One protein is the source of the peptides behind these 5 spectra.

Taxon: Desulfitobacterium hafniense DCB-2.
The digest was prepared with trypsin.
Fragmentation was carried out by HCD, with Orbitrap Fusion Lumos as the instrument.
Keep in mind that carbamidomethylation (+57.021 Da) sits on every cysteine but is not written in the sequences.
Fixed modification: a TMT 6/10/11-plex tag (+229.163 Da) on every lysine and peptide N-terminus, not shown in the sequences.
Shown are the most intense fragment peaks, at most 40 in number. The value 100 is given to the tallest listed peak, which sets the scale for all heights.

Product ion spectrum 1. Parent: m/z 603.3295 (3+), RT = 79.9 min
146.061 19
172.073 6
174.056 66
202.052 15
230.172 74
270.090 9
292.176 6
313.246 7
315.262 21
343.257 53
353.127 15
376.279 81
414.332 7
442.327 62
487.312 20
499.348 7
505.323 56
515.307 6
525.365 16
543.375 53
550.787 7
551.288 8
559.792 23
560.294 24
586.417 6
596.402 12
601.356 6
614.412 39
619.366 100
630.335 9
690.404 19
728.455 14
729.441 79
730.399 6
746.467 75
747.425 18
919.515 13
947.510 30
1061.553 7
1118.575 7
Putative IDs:
#1 IVTADW(+31.99)NGANEK (prob. 90%)
Ions assigned:
- y1, 376.279
- y2, 505.323
- y3, 619.366
- y4, 690.404
- y5, 747.425
- b1, 343.257
- b2, 442.327
- b3, 543.375
- b4, 614.412
- b5, 729.441
- b6, 947.510
- b7, 1061.553
- b8, 1118.575
- y2-H2O, 487.312
- y3-H2O, 601.356
- y5-NH3, 730.399
- b3-H2O, 525.365
- b4-H2O, 596.402
- a1, 315.262
- a2, 414.332
- a4, 586.417
- a6, 919.515
- internal NG, 172.073
- cleaved tag, 230.172

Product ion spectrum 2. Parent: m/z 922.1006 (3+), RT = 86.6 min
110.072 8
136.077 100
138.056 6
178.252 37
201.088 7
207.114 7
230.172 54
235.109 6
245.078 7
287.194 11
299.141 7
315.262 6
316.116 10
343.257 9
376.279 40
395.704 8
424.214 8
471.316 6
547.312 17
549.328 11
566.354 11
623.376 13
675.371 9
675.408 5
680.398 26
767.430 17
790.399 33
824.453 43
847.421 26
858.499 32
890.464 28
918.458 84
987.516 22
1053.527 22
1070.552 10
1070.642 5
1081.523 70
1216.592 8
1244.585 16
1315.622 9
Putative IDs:
#1 GPYQDGAYYAEDAM(+15.99)YGSGGW(+3.99)K (prob. 90%)
Ions assigned:
- y1, 376.279
- y2, 566.354
- y3, 623.376
- y4, 680.398
- y5, 767.430
- y6, 824.453
- y7, 987.516
- b1, 287.194
- b3, 547.312
- b4, 675.371
- b5, 790.399
- b6, 847.421
- b7, 918.458
- b8, 1081.523
- b9, 1244.585
- b10, 1315.622
- y2-NH3, 549.328
- y8-CH4SO, 1070.552
- a7, 890.464
- a8, 1053.527
- a9, 1216.592
- internal AE, 201.088
- internal AY-CO, 207.114
- internal AY, 235.109
- internal ED, 245.078
- internal AED, 316.116
- imm Y, 136.077
- cleaved tag, 230.172

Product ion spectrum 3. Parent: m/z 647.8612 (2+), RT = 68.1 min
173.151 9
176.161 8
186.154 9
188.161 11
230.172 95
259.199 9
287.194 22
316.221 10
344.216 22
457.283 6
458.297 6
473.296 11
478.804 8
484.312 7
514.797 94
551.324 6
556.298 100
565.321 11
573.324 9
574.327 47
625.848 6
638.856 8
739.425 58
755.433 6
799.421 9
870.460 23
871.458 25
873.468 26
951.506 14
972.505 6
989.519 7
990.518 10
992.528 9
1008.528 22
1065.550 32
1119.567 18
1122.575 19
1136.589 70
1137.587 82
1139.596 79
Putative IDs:
#1 GGPDKDTF (prob. 99%)
Ions assigned:
- y4, 739.425
- y6, 951.506
- y7, 1008.528
- b1, 287.194
- b2, 344.216
- b4, 556.298
- b5^2, 457.283
- b6^2, 514.797
- b7^2, 565.321
- y7-H2O, 990.518
- a1, 259.199
- a2, 316.221
- parent-H2O^2, 638.856
- cleaved tag, 230.172

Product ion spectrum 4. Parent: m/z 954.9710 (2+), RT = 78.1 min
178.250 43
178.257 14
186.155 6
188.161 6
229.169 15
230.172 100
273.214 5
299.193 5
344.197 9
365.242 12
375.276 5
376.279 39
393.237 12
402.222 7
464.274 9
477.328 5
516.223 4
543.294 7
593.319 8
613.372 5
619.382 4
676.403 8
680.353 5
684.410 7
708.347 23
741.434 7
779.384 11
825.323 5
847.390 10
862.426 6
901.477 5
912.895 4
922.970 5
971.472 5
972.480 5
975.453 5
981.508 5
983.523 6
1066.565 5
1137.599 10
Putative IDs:
#1 YAEDAM(+15.99)YGSGGWK (prob. 99%)
Ions assigned:
- y1, 376.279
- y3, 619.382
- y4, 676.403
- y7, 983.523
- b1, 393.237
- b2, 464.274
- b3, 593.319
- b4, 708.347
- b5, 779.384
- y6-NH3^2, 402.222
- y8-CH4SO, 1066.565
- y9-CH4SO, 1137.599
- b6-CH4SO, 862.426
- a1, 365.242
- a4, 680.353
- parent-CH4SO^2, 922.970
- cleaved tag, 230.172

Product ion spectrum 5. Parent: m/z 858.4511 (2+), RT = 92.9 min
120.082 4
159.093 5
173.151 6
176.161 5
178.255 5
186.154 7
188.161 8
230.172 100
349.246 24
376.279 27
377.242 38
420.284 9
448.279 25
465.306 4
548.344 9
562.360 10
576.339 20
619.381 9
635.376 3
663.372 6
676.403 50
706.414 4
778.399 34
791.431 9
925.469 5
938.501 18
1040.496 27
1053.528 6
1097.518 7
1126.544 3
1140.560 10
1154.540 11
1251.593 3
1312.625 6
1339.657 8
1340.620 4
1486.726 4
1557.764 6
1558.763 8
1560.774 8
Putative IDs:
#1 FAQSDFDGGWK (prob. 99%)
Ions assigned:
- y1, 376.279
- y2, 562.360
- y3, 619.381
- y4, 676.403
- y5, 791.431
- y6, 938.501
- y7, 1053.528
- y8, 1140.560
- y10, 1339.657
- b1, 377.242
- b2, 448.279
- b3, 576.339
- b4, 663.372
- b5, 778.399
- b6, 925.469
- b7, 1040.496
- b8, 1097.518
- b9, 1154.540
- b10, 1340.620
- y9-NH3, 1251.593
- a1, 349.246
- a2, 420.284
- a3, 548.344
- a4, 635.376
- a9, 1126.544
- a10, 1312.625
- imm F, 120.082
- imm W, 159.093
- cleaved tag, 230.172

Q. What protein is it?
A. Major membrane immunogen, membrane-anchored lipoprotein (Dhaf_1503, B8FP30).

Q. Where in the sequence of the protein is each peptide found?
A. FAQSDFDGGWK (50-60), IVTADWNGANEK (72-83), GGPDKDTF (84-91), GPYQDGAYYAEDAMYGSGGWK (167-187), YAEDAMYGSGGWK (175-187).

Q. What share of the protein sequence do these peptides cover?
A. Together they cover 52 out of 415 residues (13%).